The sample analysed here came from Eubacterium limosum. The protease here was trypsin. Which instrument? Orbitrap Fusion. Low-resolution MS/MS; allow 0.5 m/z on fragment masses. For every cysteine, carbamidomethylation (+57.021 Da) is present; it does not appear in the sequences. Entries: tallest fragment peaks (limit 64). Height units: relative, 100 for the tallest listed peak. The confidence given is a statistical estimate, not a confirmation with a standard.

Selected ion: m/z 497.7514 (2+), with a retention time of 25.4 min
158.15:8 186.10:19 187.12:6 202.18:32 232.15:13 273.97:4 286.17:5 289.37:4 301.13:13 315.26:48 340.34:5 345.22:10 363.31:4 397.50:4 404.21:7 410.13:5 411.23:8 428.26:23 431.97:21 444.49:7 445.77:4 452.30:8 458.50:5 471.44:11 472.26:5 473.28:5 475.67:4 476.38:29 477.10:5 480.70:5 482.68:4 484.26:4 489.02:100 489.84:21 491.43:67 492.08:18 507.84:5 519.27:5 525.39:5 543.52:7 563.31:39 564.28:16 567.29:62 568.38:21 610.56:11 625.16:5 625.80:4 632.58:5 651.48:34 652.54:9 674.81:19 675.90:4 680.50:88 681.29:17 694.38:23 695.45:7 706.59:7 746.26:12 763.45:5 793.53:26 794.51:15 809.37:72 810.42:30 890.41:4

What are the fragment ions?
y1-NH3 158.15; b2 202.18; y2 289.37; b3 315.26; y6++ 397.50; b4-NH3 411.23; b4 428.26; y3 452.30; precursor-H2O++ 489.02; b5-H2O 525.39; y4 567.29; y4 iso1 568.38; y5 680.50; y6 793.53; y6 iso1 794.51

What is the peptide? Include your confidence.
SNLLDYNR
Posterior probability: 0.99

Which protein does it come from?
inorganic diphosphatase (B2M23_08255, A0AAC9W335), residues 292 to 299; the same sequence is also encoded elsewhere (other genes: 1).